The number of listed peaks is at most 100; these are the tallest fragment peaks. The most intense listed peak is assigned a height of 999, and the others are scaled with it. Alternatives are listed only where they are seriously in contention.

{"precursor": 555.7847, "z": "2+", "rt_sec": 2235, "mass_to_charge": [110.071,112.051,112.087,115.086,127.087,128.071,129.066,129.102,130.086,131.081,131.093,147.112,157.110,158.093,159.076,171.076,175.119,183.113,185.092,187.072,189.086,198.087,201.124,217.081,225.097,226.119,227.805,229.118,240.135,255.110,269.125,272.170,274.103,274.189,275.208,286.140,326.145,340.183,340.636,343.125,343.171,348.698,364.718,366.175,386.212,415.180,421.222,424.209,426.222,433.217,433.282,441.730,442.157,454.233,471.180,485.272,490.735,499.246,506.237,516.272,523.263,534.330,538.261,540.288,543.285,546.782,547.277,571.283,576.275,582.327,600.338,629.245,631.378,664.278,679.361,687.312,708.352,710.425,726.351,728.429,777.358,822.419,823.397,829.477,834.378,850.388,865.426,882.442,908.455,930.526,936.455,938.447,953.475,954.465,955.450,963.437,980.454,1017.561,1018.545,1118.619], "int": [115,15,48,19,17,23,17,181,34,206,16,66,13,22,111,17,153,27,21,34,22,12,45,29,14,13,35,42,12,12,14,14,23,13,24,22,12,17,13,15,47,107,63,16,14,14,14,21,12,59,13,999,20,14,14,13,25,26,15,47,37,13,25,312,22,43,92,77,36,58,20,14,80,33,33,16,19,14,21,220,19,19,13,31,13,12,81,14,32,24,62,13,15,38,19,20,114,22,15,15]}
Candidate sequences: {"LDGERPGPNR": "99%"}
Calculated monoisotopic mass: 1109.5578 Da
Matched intensity: 56%
Protein match: Metastasis-associated protein MTA1 (Mta1, Q8K4B0)
Species: Mus musculus
Precursor neutral mass: 1109.555 Da
Annotated peaks: 112.087 immonium R-NH3; 157.110 y_1-H2O+; 158.093 y_1-NH3+; 159.076 internal GE-CO; 175.119 y_1+; 187.072 internal GE; 201.124 a_2+; 229.118 b_2+; 269.125 internal GPN; 286.140 b_3+; 340.183 y_6-NH3++; 343.171 internal GER; 348.698 y_6++; 366.175 internal PGPN; 386.212 y_3+; 415.180 b_4+; 433.217 y_8-NH3++; 441.730 y_8++; 490.735 y_9-NH3++; 499.246 y_9++; 523.263 y_5-NH3+; 540.288 y_5+; 543.285 a_5+; 546.782 precursor-H2O++; 547.277 precursor-NH3++; 571.283 b_5+; 679.361 y_6-NH3+; 822.419 b_8+; 865.426 y_8-NH3+; 908.455 a_9+; 936.455 b_9+; 980.454 y_9-NH3+

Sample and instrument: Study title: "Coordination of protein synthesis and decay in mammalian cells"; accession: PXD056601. This one is from Mus musculus. The digesting enzyme was trypsin. Recorded with HCD fragmentation (instrument: Orbitrap Exploris 480).